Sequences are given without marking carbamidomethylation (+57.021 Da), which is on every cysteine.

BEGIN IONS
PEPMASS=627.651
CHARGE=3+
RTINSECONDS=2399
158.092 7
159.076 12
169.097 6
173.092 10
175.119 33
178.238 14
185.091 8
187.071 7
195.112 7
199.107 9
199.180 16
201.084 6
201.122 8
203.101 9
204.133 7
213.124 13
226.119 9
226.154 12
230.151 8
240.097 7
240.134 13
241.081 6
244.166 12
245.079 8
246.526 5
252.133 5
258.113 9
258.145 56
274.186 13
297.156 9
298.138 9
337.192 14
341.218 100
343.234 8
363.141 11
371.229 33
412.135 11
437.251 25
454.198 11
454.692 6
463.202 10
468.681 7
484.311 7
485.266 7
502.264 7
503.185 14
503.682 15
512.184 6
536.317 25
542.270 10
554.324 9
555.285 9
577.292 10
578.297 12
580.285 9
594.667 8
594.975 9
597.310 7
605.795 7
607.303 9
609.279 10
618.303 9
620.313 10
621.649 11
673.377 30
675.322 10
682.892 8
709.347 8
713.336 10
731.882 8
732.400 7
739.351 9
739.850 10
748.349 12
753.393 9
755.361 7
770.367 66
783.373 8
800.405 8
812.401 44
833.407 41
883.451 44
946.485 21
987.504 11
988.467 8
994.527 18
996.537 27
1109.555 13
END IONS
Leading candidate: ASVKEQEYLCHVYVR
Confidence: 99%
Molecular formula: C83H129N23O25S
Monoisotopic mass: 1879.9251 Da
Intensity explained: 34%
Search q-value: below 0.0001
Protein: Synaptobrevin homolog YKT6 (Ykt6, Q9CQW1)
Residues: 57-71
Residues whose order the peaks leave open: A1-S2, E5-E7
Annotation: y1-NH3 158.092, b2 159.076, y1 175.119, a3 230.151, b3-H2O 240.134, b3 258.145, y2 274.186, y5^2 337.192, y3 437.251, y4 536.317, y8^2 555.285, parent-H2O^3 621.649, y5 673.377, y10-NH3^2 675.322, y11-H2O^2 739.351, y11-NH3^2 739.850, y11^2 748.349, b7-NH3 755.361, y12^2 812.401, y6 833.407, y7 946.485, y8 1109.555

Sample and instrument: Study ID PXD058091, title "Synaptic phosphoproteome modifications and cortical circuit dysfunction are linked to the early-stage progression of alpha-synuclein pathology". The origin of the sample is Mus musculus. Conditions of this sample: strain: C57; material: sensorimotor cortex homogenate; treatment: alpha-synuclein preformed fibrils; time: 3 months post-injection; extract: phosphopeptide enrichment (PolyMAC). Peptides were produced with trypsin as the protease. How were the spectra acquired? On Orbitrap Fusion Lumos, using HCD.